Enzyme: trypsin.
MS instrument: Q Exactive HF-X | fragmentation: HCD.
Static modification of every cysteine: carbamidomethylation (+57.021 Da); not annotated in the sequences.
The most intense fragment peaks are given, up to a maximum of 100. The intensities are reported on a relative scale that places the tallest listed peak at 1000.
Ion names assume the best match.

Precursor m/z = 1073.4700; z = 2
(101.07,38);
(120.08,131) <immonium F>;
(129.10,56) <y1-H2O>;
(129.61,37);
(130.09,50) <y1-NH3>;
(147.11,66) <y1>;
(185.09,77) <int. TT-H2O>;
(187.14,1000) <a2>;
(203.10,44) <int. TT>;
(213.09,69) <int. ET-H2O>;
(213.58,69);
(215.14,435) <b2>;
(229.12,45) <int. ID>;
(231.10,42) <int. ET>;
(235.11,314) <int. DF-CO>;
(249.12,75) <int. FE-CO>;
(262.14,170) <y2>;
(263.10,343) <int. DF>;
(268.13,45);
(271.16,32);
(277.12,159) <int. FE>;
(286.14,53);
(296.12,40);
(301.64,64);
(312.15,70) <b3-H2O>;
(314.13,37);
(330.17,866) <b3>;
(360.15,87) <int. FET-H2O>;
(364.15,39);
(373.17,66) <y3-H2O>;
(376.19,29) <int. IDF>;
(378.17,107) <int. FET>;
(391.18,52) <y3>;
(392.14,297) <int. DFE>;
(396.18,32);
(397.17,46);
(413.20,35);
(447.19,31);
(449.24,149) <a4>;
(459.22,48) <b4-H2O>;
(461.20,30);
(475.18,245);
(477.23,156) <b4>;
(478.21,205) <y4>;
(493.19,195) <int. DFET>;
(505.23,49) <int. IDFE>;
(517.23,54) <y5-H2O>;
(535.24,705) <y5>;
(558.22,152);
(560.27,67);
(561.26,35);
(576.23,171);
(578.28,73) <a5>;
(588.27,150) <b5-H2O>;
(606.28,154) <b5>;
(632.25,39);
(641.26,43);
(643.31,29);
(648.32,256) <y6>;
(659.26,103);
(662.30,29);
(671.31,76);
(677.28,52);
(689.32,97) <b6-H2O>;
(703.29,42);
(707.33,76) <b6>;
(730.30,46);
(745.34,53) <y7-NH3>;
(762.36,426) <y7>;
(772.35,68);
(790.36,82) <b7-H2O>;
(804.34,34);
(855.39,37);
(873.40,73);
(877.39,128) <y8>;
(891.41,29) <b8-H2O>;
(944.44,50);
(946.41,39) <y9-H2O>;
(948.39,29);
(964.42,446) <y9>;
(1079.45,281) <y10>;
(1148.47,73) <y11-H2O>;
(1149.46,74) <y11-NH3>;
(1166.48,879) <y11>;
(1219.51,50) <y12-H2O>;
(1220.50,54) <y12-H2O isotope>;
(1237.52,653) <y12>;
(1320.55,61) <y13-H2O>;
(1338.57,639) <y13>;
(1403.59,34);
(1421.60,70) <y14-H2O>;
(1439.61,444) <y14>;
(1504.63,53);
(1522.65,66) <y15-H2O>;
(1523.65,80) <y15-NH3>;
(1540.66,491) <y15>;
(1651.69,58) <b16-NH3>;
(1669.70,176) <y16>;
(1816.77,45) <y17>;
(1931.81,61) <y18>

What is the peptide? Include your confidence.
1. TIDFETTTASDSDNLGSEDK (prob. 0.99)

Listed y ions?
y1, y2, y3, y4, y5, y6, y7, y8, y9, y10, y11, y12, y13, y14, y15, y16, y17 and y18.

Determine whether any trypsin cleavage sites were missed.
No site was missed.

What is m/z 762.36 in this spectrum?
For m/z 762.36, the assignment is y7: the last 7 residues (NLGSEDK), charge 1+.